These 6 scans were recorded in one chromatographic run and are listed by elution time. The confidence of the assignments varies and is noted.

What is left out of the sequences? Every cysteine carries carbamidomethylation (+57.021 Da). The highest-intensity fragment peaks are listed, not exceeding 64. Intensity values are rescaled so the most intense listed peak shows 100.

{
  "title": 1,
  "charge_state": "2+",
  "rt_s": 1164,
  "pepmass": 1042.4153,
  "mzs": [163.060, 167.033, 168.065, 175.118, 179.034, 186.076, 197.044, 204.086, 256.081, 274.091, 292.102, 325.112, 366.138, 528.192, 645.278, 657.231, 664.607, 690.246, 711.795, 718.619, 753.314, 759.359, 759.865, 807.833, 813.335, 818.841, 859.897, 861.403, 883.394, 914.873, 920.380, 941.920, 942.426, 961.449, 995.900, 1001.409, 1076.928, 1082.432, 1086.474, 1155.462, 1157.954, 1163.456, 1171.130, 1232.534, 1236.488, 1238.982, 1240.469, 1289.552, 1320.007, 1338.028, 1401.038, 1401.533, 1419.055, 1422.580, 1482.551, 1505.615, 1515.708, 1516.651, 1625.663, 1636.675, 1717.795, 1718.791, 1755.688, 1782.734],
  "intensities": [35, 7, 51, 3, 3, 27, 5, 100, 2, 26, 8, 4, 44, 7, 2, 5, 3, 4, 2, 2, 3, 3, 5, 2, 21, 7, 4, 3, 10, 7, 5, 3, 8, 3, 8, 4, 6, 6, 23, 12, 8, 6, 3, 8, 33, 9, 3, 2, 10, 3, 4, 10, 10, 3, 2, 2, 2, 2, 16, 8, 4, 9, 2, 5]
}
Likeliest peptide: no peptide assigned
Observed mass: 2082.816 Da

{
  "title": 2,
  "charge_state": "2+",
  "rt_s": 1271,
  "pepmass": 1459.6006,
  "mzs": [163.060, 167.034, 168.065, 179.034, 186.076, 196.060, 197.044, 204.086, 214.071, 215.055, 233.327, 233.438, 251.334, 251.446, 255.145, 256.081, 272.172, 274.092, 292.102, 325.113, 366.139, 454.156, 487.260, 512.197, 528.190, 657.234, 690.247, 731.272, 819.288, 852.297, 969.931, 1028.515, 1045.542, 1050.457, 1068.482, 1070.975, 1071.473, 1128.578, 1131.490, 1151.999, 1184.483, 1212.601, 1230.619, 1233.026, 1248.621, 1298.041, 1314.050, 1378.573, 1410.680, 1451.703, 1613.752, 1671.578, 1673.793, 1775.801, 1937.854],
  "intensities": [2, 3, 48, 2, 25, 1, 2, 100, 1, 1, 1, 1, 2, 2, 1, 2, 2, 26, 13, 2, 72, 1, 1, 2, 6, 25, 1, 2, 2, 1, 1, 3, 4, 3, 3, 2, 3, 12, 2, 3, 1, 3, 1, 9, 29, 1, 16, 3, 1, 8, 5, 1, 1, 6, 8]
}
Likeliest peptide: FLPSNGSAPR carrying about 1873 Da of N-glycan of unsettled composition, probability 90%
Observed mass: 2917.187 Da
What each peak is: [(168.065, "HexNAc-2H2O"), (186.076, "HexNAc-H2O"), (204.086, "HexNAc"), (255.145, "y2-NH3"), (272.172, "y2"), (274.092, "NeuAc-H2O"), (292.102, "NeuAc"), (366.139, "HexHexNAc"), (487.260, "y5"), (528.190, "Hex2HexNAc"), (657.234, "HexHexNAcNeuAc"), (1045.542, "Y0"), (1248.621, "Y1"), (1451.703, "Y2"), (1613.752, "Y3"), (1775.801, "Y4"), (1937.854, "Y5")]

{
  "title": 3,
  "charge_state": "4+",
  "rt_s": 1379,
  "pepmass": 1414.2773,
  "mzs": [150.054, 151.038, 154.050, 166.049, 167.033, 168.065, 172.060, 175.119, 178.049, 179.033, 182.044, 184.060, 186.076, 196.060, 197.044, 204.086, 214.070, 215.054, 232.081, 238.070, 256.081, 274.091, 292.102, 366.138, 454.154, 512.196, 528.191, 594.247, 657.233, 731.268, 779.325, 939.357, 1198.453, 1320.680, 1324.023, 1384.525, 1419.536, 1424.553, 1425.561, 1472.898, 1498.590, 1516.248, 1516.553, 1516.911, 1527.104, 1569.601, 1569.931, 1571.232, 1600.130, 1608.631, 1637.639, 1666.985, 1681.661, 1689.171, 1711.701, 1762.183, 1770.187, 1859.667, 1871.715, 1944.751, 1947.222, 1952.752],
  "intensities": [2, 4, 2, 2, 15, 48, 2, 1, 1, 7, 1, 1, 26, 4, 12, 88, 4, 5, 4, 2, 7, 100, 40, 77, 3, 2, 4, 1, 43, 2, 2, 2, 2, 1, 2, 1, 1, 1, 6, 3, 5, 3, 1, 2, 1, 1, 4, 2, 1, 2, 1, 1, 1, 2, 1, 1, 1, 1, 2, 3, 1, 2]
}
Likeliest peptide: KEN[Glycan:HexNAc5Hex6Fuc1NeuAc3]SSEICSNNGECVCGQCVCR, probability 90%
Precursor error: -2.3 ppm | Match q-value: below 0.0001 | Observed mass: 5653.080 Da
What each peak is: [(168.065, "HexNAc-2H2O"), (175.119, "y1"), (186.076, "HexNAc-H2O"), (204.086, "HexNAc"), (274.091, "NeuAc-H2O"), (292.102, "NeuAc"), (366.138, "HexHexNAc"), (512.196, "HexHexNAcFuc"), (528.191, "Hex2HexNAc"), (594.247, "y4"), (657.233, "HexHexNAcNeuAc"), (779.325, "y6"), (939.357, "y7"), (1198.453, "y9"), (1324.023, "Y0++"), (1384.525, "y11"), (1425.561, "Y1++"), (1527.104, "Y2++"), (1600.130, "Y2+Fuc++"), (1770.187, "Y5++"), (1859.667, "y15")]

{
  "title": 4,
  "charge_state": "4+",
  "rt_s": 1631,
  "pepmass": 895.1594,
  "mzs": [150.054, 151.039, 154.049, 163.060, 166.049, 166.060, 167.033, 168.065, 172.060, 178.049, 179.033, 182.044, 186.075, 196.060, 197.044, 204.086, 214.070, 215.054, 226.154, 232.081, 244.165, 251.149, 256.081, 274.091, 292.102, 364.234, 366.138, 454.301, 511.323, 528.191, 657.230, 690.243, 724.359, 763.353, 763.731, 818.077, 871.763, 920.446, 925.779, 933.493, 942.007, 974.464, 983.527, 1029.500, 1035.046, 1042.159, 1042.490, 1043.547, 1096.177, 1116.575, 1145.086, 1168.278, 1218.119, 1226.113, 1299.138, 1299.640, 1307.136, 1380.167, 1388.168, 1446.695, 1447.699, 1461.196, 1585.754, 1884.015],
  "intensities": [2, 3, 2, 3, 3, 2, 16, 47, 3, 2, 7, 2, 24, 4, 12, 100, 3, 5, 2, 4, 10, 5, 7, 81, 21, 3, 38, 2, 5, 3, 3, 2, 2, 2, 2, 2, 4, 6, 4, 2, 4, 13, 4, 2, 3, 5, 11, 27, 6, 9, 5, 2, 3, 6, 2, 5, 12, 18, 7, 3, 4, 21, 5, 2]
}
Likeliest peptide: LHINHNN[Glycan:HexNAc3Hex4Fuc1NeuAc1]LTESVGPLPK, probability 90%
Precursor error: -0.1 ppm | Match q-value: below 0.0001 | Observed mass: 3576.608 Da
What each peak is: [(168.065, "HexNAc-2H2O"), (186.075, "HexNAc-H2O"), (204.086, "HexNAc"), (226.154, "y2-H2O"), (244.165, "y2"), (251.149, "b2"), (274.091, "NeuAc-H2O"), (292.102, "NeuAc"), (364.234, "b3"), (366.138, "HexHexNAc"), (454.301, "y4"), (511.323, "y5"), (528.191, "Hex2HexNAc"), (657.230, "HexHexNAcNeuAc"), (763.731, "Y2+++"), (871.763, "Y4+++"), (925.779, "Y5+++"), (942.007, "Y0++"), (1043.547, "Y1++"), (1116.575, "Y1+Fuc++"), (1145.086, "Y2++"), (1218.119, "Y2+Fuc++"), (1226.113, "Y3++"), (1307.136, "Y4++"), (1388.168, "Y5++")]

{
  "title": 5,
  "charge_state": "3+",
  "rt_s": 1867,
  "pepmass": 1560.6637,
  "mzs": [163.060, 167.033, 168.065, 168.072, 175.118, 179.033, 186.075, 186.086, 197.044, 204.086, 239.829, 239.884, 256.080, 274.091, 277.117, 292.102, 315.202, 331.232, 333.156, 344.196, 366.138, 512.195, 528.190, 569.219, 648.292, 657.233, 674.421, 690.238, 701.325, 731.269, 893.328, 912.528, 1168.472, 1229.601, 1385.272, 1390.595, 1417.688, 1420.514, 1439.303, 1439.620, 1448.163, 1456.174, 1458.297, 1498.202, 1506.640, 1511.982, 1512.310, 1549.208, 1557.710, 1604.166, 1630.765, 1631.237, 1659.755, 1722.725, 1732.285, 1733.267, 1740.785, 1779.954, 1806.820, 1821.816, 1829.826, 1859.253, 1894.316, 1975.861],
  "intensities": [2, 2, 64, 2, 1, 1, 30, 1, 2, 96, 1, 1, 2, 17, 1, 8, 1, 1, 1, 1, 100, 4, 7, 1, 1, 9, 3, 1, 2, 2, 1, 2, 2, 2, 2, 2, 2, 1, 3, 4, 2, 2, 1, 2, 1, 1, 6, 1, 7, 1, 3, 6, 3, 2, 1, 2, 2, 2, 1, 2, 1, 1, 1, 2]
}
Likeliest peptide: GQFESVAPSQNFSDSSESDTHPFVIAK plus an N-glycan near 1769 Da; its composition is open, probability 90%
Observed mass: 4678.969 Da
What each peak is: [(168.065, "HexNAc-2H2O"), (186.075, "HexNAc-H2O"), (186.086, "b2"), (204.086, "HexNAc"), (277.117, "FE internal"), (331.232, "y3"), (333.156, "b3"), (344.196, "PFV internal"), (366.138, "HexHexNAc"), (512.195, "HexHexNAcFuc"), (528.190, "Hex2HexNAc"), (648.292, "b6"), (674.421, "y6"), (701.325, "b7-H2O"), (912.528, "y8"), (1417.688, "y13"), (1456.174, "Y0++"), (1557.710, "Y1++"), (1732.285, "Y2+Fuc++")]

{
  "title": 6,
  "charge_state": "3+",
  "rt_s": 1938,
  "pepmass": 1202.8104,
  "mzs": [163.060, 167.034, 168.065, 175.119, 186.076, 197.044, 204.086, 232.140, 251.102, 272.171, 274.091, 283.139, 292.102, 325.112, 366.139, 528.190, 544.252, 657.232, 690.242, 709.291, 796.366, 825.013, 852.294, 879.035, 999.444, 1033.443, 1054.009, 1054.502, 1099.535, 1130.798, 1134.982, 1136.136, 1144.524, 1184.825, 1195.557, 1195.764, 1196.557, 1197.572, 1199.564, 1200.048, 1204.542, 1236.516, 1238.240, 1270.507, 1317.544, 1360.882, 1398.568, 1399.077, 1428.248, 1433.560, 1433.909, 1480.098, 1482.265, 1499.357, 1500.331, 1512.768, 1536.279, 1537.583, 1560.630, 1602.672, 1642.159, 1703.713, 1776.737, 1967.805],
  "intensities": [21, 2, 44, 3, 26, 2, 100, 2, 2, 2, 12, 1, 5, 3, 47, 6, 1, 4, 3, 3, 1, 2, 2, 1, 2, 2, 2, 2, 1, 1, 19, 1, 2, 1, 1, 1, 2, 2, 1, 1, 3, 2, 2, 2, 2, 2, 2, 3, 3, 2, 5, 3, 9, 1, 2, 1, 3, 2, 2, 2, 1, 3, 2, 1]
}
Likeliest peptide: unknown
Observed mass: 3605.409 Da

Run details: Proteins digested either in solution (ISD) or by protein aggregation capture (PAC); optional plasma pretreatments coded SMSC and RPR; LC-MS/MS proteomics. Peptides were generated by digestion with trypsin. Fragment ions were generated by HCD.